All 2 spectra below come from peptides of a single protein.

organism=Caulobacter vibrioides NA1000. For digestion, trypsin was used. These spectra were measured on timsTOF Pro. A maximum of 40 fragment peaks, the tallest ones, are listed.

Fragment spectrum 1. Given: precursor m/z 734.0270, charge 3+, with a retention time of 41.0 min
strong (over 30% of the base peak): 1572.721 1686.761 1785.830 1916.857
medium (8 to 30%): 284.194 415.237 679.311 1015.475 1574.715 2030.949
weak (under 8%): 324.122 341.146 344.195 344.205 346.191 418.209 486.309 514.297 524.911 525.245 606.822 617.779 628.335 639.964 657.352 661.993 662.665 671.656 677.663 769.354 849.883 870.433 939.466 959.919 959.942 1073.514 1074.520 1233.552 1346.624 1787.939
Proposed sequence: AVLMVNPEIC[+57.0215]SGHLNFQDR
P(correct): 99%
Explained peaks: 284.194 b3; 341.146 int(NPE); 415.237 b4; 418.209 y3; 486.309 a5; 514.297 b5; 679.311 y5; 1015.475 y17^2; 1073.514 y9; 1074.520 y9 isotope; 1233.552 y10; 1346.624 y11; 1572.721 y13; 1686.761 y14; 1785.830 y15; 1916.857 y16

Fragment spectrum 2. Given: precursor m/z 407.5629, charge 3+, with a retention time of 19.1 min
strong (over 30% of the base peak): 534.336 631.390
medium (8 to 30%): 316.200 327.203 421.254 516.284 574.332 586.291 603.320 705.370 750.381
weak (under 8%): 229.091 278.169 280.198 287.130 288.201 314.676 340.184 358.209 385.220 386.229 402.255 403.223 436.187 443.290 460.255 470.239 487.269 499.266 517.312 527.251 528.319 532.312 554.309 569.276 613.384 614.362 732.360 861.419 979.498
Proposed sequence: LKTQFSNNIR
P(correct): 99%
Explained peaks: 288.201 y2; 358.209 int(KTQ); 385.220 y3-NH3; 499.266 y4-NH3; 516.284 y4; 554.309 y9^2; 586.291 y5-NH3; 603.320 y5; 750.381 y6; 861.419 y7-NH3; 979.498 y8

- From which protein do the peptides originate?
  3-oxoacyl-(Acyl-carrier-protein) synthase III (CCNA_01509, A0A0H3C9K7).

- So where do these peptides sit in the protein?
  AVLMVNPEICSGHLNFQDR (177-195), LKTQFSNNIR (227-236).

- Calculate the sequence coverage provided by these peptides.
  The peptides cover 29 of the 371 residues, i.e. 8%.